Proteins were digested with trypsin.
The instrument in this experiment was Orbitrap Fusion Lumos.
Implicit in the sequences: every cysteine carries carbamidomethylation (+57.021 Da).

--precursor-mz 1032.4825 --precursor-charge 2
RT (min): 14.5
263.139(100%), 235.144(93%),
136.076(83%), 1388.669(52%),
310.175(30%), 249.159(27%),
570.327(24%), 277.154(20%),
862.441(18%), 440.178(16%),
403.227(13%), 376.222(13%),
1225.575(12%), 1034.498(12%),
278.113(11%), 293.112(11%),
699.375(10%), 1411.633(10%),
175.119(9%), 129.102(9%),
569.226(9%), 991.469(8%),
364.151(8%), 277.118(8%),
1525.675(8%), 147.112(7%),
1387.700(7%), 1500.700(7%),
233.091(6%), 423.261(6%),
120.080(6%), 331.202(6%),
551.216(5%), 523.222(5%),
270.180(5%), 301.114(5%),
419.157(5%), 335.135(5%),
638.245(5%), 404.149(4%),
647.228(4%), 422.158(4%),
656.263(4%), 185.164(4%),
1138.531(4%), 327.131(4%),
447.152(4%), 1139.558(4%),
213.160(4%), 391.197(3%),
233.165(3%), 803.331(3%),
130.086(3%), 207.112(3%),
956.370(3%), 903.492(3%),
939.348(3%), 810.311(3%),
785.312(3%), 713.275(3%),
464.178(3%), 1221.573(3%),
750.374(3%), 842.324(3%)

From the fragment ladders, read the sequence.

The neutral mass of the precursor (m/z 1032.4825, 2+) is 2062.950 Da.

y ions in order from the C-terminus, measured from water plus a proton (19.018):
y1 147.112: +128.094 = K
y2 310.175: +163.063 = Y
y3 423.261: +113.086 = L/I
y4 570.327: +147.066 = F
y5 699.375: +129.048 = E
y6 862.441: +163.066 = Y
y7 991.469: +129.028 = E
y8 1138.531: +147.062 = F
y9 1225.575: +87.044 = S
y11 1411.633: +186.058 = a gap, perhaps A + D, or E + G
y12 1525.675: +114.042 = N
Last y ion to MH+: 538.28 = a gap, not read here

b series, read from the N-terminus, beginning at a proton (1.007):
b2 263.139: +262.132 = a gap, perhaps V + Y
b3 376.222: +113.083 = L/I

Given the precursor mass, the b ion at 376.222 and the y ion at 1525.675 break bonds that are 163.07 apart: Y

These singly charged ions give only part of the sequence: (262.132 Da)LYN(186.058 Da)SFEYEFLYK. Leu and Ile weigh the same, so both are written L.

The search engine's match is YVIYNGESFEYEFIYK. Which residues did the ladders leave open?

Gap 262.132 -> YV (262.132)
Gap 186.058 -> GE (186.064)
Its calculated mass is 2062.956 Da, and the precursor gives 2062.950.

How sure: high, 99%
Labelled peaks: y1 = 147.11 | y2 = 310.18 | y3 = 423.26 | y4 = 570.33 | y5 = 699.38 | y6 = 862.44 | y7 = 991.47 | y8 = 1138.53 | y9 = 1225.58 | y11 = 1411.63 | y12 = 1525.68 | b2 = 263.14 | b3 = 376.22 | y1-H2O = 129.10 | y1-NH3 = 130.09 | a2 = 235.14 | VI-CO internal = 185.16 | VI internal = 213.16 | IY-CO internal = 249.16 | FE internal = 277.12 | IY internal = 277.15 | YN internal = 278.11 | EY internal = 293.11 | NGE internal = 301.11 | YNG internal = 335.14 | ESF internal = 364.15 | IYN internal = 391.20 | EYE internal = 422.16 | FEY internal = 440.18 | YNGE internal = 464.18 | FEYE internal = 569.23 | imm F = 120.08 | imm Y = 136.08